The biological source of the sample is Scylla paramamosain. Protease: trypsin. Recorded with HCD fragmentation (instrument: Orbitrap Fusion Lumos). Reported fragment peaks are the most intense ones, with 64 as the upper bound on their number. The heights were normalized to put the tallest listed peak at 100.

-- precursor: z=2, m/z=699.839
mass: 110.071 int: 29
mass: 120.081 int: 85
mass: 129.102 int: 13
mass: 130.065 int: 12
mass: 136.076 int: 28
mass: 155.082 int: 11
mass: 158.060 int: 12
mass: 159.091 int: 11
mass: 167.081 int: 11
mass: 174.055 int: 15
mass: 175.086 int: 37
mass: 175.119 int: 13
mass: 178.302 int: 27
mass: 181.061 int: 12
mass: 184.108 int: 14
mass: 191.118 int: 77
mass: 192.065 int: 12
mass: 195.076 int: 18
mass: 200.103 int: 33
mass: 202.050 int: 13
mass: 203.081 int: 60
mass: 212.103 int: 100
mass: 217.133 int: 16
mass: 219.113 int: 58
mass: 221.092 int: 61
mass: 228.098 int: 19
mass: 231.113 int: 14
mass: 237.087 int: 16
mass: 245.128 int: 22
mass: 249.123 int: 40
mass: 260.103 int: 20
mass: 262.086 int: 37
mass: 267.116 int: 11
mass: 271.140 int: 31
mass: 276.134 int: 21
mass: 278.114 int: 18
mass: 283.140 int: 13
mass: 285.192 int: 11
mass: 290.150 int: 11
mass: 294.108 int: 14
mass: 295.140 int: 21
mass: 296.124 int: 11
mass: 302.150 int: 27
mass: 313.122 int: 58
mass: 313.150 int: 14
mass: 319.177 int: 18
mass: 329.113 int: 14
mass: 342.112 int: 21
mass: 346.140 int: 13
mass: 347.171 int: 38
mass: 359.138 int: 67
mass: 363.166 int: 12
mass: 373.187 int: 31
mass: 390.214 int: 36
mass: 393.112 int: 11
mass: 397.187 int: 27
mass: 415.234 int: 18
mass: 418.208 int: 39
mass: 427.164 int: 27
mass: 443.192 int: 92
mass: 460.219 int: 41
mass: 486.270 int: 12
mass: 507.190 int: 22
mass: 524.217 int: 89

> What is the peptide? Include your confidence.
AFAGAITSGVPNM(ox)F
Reliability: near certain
Other candidates: -

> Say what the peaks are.
imm. F 120.08
a2 191.12
int(AGA) 200.10
b2 219.11
y2-CH4SO 249.12
int(FAG) 276.13
b3 290.15
y2 313.12
a4 319.18
b4 347.17
int(PNM(ox)) 359.14
y3-CH4SO 363.17
a5 390.21
b5 418.21
y3 427.16
y4-CH4SO 460.22
y4-NH3 507.19
y4 524.22

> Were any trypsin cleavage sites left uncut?
Count: 0.

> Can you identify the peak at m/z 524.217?
The ion observed at m/z 524.217 is y4. It represents the last 4 residues (PNMF), charge 1+.

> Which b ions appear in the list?
b2, b3, b4 and b5.

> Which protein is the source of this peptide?
Cytochrome b-c1 complex subunit 8 (O3P69_018620, A0AAW0T3V9), residues 26 to 39.